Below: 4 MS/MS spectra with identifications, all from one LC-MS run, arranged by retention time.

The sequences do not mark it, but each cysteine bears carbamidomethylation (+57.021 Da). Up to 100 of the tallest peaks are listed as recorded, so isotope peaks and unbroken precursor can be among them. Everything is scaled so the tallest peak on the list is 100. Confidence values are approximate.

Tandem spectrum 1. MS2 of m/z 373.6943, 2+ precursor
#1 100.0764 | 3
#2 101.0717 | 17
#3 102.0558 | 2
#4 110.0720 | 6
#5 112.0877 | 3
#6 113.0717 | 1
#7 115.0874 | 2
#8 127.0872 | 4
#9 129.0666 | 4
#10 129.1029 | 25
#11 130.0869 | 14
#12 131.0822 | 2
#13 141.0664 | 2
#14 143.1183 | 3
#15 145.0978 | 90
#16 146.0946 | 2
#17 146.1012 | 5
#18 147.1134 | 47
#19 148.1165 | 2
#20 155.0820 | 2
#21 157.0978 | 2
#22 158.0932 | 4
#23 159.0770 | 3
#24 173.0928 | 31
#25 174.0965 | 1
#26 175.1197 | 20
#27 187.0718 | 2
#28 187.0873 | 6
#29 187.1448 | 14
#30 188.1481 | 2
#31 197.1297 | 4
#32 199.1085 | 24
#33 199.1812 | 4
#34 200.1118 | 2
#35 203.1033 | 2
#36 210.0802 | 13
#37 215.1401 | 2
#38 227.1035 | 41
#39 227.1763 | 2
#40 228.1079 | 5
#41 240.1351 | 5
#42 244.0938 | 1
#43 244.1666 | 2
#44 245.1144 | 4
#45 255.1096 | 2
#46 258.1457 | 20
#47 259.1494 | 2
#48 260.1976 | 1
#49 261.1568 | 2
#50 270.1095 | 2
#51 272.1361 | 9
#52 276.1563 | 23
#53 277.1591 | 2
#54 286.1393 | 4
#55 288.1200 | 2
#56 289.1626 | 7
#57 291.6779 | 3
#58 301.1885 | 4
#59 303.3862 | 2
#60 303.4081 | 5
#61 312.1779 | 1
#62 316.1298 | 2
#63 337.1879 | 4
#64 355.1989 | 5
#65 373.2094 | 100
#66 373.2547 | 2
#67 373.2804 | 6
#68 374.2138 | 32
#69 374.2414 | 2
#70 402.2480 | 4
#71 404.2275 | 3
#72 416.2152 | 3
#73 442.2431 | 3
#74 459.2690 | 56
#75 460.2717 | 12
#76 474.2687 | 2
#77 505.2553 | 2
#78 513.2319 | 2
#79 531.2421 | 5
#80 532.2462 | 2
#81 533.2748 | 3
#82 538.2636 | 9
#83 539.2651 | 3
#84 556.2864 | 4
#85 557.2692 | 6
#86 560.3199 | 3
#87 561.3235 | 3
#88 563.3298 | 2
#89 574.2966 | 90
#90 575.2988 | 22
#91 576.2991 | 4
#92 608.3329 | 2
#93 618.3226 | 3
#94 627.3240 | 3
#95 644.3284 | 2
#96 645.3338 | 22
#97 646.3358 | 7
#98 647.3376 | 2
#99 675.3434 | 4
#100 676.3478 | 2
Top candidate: TADGINR
Posterior probability: 99%
PTMs: none
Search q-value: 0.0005
Protein's organism: Drosophila melanogaster
Fragment assignments: 145.0978 a2, 574.2966 y5, 459.2690 y4, 173.0928 b2, 645.3338 y6, 575.2988 y5 isotope, 175.1197 y1, 460.2717 y4 isotope, 272.1361 y2-NH3, 646.3358 y6 isotope, 289.1626 y2, 557.2692 y5-NH3, 146.1012 a2 isotope, 556.2864 y5-H2O, 286.1393 DGI internal, 158.0932 y1-NH3, 402.2480 y3, 576.2991 y5 2nd isotope, 159.0770 AD-CO internal, 442.2431 y4-NH3, 112.0877 imm(R-NH3), 627.3240 y6-H2O, 288.1200 b3, 647.3376 y6 2nd isotope, 187.0718 AD internal, 155.0820 b2-H2O, 270.1095 b3-H2O, 174.0965 b2 isotope, 244.0938 ADG internal

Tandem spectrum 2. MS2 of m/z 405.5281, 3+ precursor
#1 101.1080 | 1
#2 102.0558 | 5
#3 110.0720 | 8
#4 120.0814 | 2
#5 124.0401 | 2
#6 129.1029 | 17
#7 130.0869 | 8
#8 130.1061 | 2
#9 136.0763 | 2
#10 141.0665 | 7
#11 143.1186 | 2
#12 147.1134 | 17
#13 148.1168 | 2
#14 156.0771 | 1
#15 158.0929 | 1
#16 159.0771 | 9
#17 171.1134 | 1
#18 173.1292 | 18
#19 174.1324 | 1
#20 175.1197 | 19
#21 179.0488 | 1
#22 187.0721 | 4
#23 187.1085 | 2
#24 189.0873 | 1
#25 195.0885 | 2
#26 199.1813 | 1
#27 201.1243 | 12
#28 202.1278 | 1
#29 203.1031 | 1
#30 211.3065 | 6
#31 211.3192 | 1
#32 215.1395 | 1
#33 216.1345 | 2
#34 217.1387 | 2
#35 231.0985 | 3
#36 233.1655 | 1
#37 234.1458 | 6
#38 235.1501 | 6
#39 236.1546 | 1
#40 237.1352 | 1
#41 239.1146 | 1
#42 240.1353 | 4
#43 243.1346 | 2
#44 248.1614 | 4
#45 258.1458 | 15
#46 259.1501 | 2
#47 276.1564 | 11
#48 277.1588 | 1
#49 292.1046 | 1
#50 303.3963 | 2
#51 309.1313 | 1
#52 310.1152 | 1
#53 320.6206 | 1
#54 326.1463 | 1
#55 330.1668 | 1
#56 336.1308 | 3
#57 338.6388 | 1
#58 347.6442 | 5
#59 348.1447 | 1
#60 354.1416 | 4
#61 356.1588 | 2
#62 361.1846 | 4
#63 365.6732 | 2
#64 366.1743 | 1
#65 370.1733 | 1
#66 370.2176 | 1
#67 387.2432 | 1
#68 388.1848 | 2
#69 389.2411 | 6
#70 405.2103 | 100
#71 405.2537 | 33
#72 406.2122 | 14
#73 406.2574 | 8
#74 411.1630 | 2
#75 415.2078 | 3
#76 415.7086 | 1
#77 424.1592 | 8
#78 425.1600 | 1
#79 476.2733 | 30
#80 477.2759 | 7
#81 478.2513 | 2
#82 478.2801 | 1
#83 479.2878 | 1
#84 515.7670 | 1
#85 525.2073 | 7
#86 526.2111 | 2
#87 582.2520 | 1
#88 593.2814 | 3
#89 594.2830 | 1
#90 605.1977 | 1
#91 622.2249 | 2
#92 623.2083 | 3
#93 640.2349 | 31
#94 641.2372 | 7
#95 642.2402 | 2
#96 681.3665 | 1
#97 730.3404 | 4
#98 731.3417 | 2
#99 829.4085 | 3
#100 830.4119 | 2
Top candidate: DTHGNDVSLEK
Posterior probability: 99%
PTMs: none
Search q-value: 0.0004
Fragment assignments: 640.2349 b6, 476.2733 y4, 173.1292 SL-CO internal, 129.1029 y1-H2O, 147.1134 y1, 258.1458 y2-H2O, 201.1243 SL internal, 276.1564 y2, 130.0869 y1-NH3, 424.1592 HGND internal, 110.0720 imm(H), 641.2372 b6 isotope, 525.2073 b5, 477.2759 y4 isotope, 389.2411 y3, 102.0558 imm(E), 354.1416 b3, 623.2083 b6-NH3, 336.1308 b3-H2O, 622.2249 b6-H2O, 411.1630 b4, 195.0885 HG internal, 187.1085 VS internal, 130.1061 y1-H2O isotope, 526.2111 b5 isotope, 642.2402 b6 2nd isotope, 148.1168 y1 isotope, 259.1501 y2-H2O isotope, 243.1346 LE internal, 239.1146 TH internal, 478.2801 y4 2nd isotope, 174.1324 SL-CO internal isotope, 330.1668 SLE internal, 320.6206 b6++, 326.1463 a3, 215.1395 LE-CO internal, 277.1588 y2 isotope, 425.1600 HGND internal isotope, 189.0873 a2, 101.1080 imm(K), 309.1313 HGN internal, 202.1278 SL internal isotope

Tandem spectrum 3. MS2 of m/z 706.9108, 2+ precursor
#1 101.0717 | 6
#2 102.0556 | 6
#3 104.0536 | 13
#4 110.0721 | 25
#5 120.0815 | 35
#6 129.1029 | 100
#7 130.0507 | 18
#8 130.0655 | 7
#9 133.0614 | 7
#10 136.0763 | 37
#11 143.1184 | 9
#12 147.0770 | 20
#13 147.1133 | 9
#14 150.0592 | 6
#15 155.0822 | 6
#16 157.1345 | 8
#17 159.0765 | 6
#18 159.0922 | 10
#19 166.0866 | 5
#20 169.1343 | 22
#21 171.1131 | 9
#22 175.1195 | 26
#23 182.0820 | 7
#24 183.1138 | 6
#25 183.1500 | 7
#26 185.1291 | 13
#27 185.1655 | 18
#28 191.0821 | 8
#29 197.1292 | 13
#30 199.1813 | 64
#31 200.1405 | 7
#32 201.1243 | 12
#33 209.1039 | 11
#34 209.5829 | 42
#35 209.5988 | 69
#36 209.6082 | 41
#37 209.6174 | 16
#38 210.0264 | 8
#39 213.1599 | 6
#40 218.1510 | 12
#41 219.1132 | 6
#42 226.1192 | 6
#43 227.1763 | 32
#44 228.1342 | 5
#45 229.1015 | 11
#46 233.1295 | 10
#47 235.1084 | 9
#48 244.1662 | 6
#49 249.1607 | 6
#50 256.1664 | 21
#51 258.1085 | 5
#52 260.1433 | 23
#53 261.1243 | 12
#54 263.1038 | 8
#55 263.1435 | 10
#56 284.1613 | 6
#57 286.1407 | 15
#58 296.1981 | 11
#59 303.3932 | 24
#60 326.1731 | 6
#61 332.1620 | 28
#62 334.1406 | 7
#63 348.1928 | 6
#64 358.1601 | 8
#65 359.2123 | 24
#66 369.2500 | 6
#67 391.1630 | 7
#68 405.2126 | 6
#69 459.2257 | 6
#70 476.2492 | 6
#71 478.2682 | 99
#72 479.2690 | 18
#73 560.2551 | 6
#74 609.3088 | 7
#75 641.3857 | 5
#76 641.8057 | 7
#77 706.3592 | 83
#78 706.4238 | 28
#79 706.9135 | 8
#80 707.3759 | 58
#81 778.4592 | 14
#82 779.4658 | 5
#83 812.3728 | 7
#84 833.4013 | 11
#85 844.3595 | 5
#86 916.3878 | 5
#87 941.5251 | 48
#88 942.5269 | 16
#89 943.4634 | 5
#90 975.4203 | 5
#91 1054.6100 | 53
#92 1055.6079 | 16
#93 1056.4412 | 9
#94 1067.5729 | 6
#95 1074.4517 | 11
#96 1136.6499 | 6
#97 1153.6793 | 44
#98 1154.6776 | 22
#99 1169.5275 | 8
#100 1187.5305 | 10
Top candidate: MKVIYNTLFKR
Posterior probability: 99%
PTMs: none
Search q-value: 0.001
Fragment assignments: 1054.6100 y8, 941.5251 y7, 1153.6793 y9, 136.0763 imm(Y), 120.0815 imm(F), 175.1195 y1, 359.2123 b3, 260.1433 b2, 1154.6776 y9 isotope, 1055.6079 y8 isotope, 942.5269 y7 isotope, 778.4592 y6, 104.0536 imm(M), 706.9135 precursor++, 1136.6499 y9-NH3, 476.2492 NTLF internal, 779.4658 y6 isotope, 641.3857 y10++

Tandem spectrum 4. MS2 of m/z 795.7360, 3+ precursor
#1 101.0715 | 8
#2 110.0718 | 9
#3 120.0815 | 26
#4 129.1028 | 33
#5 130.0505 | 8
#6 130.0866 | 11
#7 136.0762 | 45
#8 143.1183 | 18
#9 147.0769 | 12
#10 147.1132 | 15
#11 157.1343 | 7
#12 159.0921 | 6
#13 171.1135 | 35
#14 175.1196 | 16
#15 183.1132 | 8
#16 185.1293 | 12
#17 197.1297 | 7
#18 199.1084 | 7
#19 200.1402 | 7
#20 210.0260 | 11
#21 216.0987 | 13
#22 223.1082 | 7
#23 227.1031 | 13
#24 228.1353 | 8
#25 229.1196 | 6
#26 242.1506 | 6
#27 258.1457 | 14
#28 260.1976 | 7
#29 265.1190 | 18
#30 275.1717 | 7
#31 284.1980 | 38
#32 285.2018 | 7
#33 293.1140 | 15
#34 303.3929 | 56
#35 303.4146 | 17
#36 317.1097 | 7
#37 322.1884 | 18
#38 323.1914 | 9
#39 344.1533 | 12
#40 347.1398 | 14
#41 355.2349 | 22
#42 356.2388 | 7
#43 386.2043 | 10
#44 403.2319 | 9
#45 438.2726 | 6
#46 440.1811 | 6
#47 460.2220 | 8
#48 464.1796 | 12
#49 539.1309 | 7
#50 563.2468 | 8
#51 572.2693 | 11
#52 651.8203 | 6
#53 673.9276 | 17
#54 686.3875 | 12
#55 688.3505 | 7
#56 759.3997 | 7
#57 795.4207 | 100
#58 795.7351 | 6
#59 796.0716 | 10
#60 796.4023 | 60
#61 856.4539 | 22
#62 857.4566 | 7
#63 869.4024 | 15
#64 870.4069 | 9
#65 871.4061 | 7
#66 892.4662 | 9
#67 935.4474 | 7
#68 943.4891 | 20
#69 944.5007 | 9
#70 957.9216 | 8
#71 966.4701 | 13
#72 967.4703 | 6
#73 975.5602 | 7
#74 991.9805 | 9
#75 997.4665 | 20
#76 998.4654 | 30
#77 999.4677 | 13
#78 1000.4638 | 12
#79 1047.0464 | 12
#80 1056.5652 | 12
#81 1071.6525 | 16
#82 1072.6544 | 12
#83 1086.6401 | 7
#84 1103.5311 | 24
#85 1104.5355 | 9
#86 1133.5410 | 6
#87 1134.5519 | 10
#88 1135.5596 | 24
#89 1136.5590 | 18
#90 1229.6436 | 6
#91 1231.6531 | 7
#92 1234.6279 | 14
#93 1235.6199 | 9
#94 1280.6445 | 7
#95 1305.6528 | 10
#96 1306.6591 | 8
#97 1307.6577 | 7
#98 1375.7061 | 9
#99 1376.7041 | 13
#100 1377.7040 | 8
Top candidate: YEFEQLRHPELSPDQLQQK
Posterior probability: 99%
PTMs: none
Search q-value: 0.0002
Protein's organism: Drosophila melanogaster
Fragment assignments: 136.0762 imm(Y), 129.1028 y1-H2O, 120.0815 imm(F), 1103.5311 b8, 856.4539 y7, 943.4891 y8, 265.1190 a2, 147.1132 y1, 293.1140 b2, 258.1457 y2-NH3, 966.4701 b7, 1056.5652 y9, 1047.0464 y17++, 130.0866 y1-NH3, 796.0716 precursor+++ isotope, 386.2043 y3-NH3, 403.2319 y3, 1104.5355 b8 isotope, 110.0718 imm(H), 991.9805 b16++, 944.5007 y8 isotope, 101.0715 imm(Q), 759.3997 y6, 935.4474 b15++, 275.1717 y2, 857.4566 y7 isotope, 440.1811 b3, 795.7351 precursor+++, 967.4703 b7 isotope

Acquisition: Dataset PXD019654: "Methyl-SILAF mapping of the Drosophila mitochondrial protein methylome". The sample was obtained from Drosophila melanogaster. The digesting enzyme was trypsin. Fragment ions were generated by HCD.